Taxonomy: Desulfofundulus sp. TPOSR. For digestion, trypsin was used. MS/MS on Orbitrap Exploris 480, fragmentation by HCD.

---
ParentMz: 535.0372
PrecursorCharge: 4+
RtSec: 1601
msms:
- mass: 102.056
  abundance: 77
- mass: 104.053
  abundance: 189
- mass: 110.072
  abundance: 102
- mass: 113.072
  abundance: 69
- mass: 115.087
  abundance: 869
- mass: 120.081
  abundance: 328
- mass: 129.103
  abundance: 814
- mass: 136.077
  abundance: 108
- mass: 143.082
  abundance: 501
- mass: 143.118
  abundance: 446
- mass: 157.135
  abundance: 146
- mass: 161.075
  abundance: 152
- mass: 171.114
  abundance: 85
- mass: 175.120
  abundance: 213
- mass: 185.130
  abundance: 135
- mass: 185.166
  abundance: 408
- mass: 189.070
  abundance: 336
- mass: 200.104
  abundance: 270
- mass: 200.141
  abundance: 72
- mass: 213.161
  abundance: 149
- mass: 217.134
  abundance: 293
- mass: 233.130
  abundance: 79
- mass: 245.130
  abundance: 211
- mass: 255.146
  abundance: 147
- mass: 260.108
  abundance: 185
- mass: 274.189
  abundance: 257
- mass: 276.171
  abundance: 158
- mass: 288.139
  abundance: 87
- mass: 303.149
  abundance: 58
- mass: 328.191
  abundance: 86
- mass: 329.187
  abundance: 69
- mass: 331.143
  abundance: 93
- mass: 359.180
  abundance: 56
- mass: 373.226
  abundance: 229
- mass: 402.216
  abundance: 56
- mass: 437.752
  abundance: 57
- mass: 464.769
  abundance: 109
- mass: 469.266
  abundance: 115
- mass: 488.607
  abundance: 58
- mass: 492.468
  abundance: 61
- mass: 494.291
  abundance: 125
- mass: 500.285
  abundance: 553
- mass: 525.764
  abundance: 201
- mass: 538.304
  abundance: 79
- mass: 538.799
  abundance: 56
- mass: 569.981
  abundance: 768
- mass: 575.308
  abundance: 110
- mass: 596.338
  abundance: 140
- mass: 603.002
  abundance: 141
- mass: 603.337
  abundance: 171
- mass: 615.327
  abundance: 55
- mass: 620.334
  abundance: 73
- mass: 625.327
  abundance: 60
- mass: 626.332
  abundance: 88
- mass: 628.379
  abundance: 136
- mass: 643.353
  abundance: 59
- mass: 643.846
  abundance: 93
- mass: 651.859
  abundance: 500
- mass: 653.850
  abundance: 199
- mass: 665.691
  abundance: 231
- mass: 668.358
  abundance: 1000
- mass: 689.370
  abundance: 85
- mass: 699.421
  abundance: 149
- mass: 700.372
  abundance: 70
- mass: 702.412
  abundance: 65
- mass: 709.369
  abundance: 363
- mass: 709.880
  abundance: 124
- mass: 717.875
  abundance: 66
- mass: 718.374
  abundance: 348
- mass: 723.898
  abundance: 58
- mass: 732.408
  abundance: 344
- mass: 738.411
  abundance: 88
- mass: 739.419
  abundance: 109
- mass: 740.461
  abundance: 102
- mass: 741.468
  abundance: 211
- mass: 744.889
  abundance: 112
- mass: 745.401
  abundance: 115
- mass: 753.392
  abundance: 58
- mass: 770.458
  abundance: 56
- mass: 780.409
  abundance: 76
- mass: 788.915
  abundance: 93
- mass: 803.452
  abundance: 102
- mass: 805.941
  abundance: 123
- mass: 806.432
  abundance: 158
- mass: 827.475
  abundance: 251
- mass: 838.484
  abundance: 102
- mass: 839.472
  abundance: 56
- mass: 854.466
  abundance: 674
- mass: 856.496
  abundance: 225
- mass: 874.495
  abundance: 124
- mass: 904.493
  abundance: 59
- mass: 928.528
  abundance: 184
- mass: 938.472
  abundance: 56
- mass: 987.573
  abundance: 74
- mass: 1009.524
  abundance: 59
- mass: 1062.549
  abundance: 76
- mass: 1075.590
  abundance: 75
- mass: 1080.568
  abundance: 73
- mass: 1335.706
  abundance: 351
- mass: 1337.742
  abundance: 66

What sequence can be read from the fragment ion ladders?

Precursor at m/z 535.0372 and 4+, hence neutral mass 2136.120 Da.

With water plus a proton (19.018) as the starting point, the y ladder from the C-terminus reads:
y1 175.120: +156.102 = R
y2 274.189: +99.069 = V
y4 500.285: +226.096 = a gap that may be E + P (this step gives no order)
y5 628.379: +128.094 = K
y6 699.421: +71.042 = A
y7 770.458: +71.037 = A
y8 827.475: +57.017 = G
y9 928.528: +101.053 = T
y10 1075.590: +147.062 = F
y12 1335.706: +260.116 = a gap that may be L/I + M(+15.99), or P + Y (this step gives no order)
Interval from the last y ion to the full peptide (MH+): 801.42 = an unassigned stretch

Here is the b series, read from the N-terminus and starting from a proton (1.007):
b2 143.082: +142.075 = possibly A + A
b3 200.104: +57.022 = G
b4 331.143: +131.039 = M
b(n) 1062.549: +731.406 = an unassigned stretch

The complement of y 1335.706 lies 471.29 from b 331.143: an unassigned stretch

Reading, N- to C-terminus: <142.075>GM<471.29><260.116>FTGAAK<226.096>VR (unresolved stretches are given as masses).

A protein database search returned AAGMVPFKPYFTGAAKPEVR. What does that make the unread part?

142.075: AA, 142.074 by calculation
471.29: VPFK, 471.285 by calculation
260.116: PY, 260.116 by calculation
226.096: PE, 226.095 by calculation
Its calculated mass is 2136.119 Da, and the precursor gives 2136.120.

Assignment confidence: high
Explained peaks: 102.056: immonium E, 104.053: immonium M, 115.087: a2, 120.081: immonium F, 136.077: immonium Y, 143.082: b2, 161.075: GM-CO internal, 175.120: y1, 189.070: GM internal, 200.104: b3, 200.141: AK internal, 217.134: PF-CO internal, 245.130: PF internal, 260.108: AGM internal, 274.189: y2, 276.171: FK internal, 288.139: GMV internal, 303.149: a4, 331.143: b4, 373.226: PFK internal, 464.769: y9++, 488.607: y13+++, 500.285: y4, 538.304: y10++, 569.981: y15+++, 603.002: y16+++, 603.337: y16+++ iso1, 628.379: y5, 665.691: y18+++, 668.358: y12++, 689.370: y19+++, 699.421: y6, 723.898: y13-NH3++, 732.408: y13++, 770.458: y7, 780.409: PFKPYF internal, 805.941: y14++, 827.475: y8, 854.466: y15++, 928.528: y9, 1062.549: b10, 1075.590: y10, 1335.706: y12